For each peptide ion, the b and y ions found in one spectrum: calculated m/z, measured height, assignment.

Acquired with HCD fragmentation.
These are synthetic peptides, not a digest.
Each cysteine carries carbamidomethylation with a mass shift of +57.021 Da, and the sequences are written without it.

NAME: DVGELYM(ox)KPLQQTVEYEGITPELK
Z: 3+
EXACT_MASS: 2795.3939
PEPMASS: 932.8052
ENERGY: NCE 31
Ion m/z   Relative  ion
-----------------------------
147.113   8         y1
215.103   42        b2
260.197   23        y2
272.124   29        b3
389.239   3         y3
401.167   36        b4
486.292   100       y4
514.251   20        b5
587.340   43        y5
645.824   4         b11²⁺
677.314   12        b6
700.424   7         y6
709.853   5         b12²⁺
757.445   52        y7
760.377   10        b13²⁺
824.349   8         b7
886.488   33        y8
922.986   5         y16²⁺
987.033   11        y17²⁺
1049.551  38        y9
1060.551  8         y18²⁺
1142.083  10        y19²⁺
1162.581  6         b10
1178.594  49        y10
1198.625  5         y20²⁺
1277.662  20        y11
1290.640  7         b11
1291.656  9         y22²⁺
1378.710  13        y12
1506.769  6         y13
1844.964  5         y16
//

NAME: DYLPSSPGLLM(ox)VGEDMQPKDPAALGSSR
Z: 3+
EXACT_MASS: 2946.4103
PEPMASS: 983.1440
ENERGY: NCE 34
Ion m/z   Relative  ion
-----------------------------
136.073   17        imm Y
175.119   18        y1
279.098   53        b2
392.182   5         b3
406.204   10        y4
519.289   8         y5
549.799   9         y11²⁺
590.326   4         y6
679.348   5         y13²⁺
758.416   100       y8
829.894   8         y16²⁺
873.442   20        y9
879.428   10        y17²⁺
1009.488  12        y19²⁺
1098.590  41        y11
1143.067  12        y22²⁺
1226.649  6         y12
1357.689  7         y13
1658.780  7         y16
//

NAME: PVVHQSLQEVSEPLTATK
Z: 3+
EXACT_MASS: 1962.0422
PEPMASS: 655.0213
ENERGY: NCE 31
Ion m/z   Relative  ion
-----------------------------
147.113   14        y1
197.128   16        b2
248.160   9         y2
281.161   5         b5²⁺
296.197   5         b3
315.695   11        y6²⁺
319.198   10        y3
324.677   23        b6²⁺
381.219   9         b7²⁺
420.245   19        y4
433.256   9         b4
445.248   61        b8²⁺
509.769   87        b9²⁺
533.329   6         y5
559.304   8         b10²⁺
561.314   12        b5
602.820   6         b11²⁺
630.382   89        y6
648.346   18        b6
667.341   3         b12²⁺
759.425   18        y7
761.430   33        b7
834.434   4         y15²⁺
846.457   100       y8
889.489   25        b8
945.525   26        y9
1018.532  34        b9
1074.568  22        y10
1117.600  4         b10
1202.626  3         y11
//